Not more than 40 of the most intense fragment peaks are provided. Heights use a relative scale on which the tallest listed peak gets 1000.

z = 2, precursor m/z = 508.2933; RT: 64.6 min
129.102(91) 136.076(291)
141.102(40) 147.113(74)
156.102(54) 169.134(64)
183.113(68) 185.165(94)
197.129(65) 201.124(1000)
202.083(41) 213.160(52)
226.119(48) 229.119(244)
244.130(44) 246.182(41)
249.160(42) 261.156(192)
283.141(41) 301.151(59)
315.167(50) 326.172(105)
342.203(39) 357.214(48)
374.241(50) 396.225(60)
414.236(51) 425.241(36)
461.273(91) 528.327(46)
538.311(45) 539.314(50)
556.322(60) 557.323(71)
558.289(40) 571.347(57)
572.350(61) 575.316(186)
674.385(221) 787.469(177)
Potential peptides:
#1 DIIVNSLNK (0.99)
Elemental formula: C44H78N12O15 | Mass error: +1.1 ppm | Bond coverage: 7 of 8 | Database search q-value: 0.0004 | Protein match: Aminotransferase (aspC, D5RCE4) | Location: 300-308 | Protein's organism: Fusobacterium nucleatum | Order taken from the database: D1-I2
Fragment ions:
| m/z | ion |
|---|---|
| 129.102 | y1-H2O |
| 147.113 | y1 |
| 185.165 | int IV-CO |
| 201.124 | a2 |
| 202.083 | int NS |
| 213.160 | int IV |
| 229.119 | b2 |
| 244.130 | y2-NH3 |
| 261.156 | y2 |
| 283.141 | int VNS-H2O |
| 301.151 | int VNS |
| 315.167 | int NSL |
| 342.203 | b3 |
| 357.214 | y3-NH3 |
| 374.241 | y3 |
| 414.236 | int IVNS |
| 461.273 | y4 |
| 558.289 | y5-NH3 |
| 575.316 | y5 |
| 674.385 | y6 |
| 787.469 | y7 |

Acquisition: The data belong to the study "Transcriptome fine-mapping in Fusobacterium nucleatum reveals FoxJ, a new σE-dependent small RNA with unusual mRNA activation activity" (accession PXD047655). The sample was taken from Fusobacterium nucleatum subsp. nucleatum ATCC 23726. Experimental condition: strain: ATCC 23726; material: cells; genome: NZ_CP028109.1. Protein cleavage by trypsin. For these measurements the instrument was Orbitrap Fusion and fragmentation was done by HCD.